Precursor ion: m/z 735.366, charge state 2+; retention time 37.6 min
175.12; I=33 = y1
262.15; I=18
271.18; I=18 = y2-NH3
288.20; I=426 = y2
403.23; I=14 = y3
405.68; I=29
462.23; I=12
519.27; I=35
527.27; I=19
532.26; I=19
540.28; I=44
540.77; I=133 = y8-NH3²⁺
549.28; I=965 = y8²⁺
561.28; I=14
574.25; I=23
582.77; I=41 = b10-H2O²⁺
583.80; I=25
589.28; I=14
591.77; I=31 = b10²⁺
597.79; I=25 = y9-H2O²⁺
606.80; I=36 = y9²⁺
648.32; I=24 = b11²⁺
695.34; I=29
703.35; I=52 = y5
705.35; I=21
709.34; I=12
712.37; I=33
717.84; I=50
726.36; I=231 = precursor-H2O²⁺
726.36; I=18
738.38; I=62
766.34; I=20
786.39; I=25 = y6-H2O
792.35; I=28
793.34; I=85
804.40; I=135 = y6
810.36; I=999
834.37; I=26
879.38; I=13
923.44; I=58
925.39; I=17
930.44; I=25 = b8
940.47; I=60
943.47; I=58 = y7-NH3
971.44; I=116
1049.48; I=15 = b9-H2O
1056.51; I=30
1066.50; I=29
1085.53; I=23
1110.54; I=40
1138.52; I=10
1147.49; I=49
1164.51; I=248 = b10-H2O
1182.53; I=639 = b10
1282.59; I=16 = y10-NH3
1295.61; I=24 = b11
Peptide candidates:
1. GLSDHRTYHDLR (0.99)
Molecular formula: C62H96N22O20 | Matched intensity: 61% | Backbone bonds with an ion: 8 of 11 | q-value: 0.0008 | Protein: Alpha-2-HS-glycoprotein (Ahsg, P29699) | Residues: 290-301 | Organism: Mus musculus | Precursor neutral mass: 1468.717 Da

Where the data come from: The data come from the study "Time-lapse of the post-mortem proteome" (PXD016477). The analysed material came from Mus musculus. Sample conditions: strain: CBB6F1; material: mandible (dentary); genotype: wild type; treatment: post-mortem at 21 °C; time: 24 h post-mortem. The enzyme used for digestion was trypsin. Run on Q Exactive.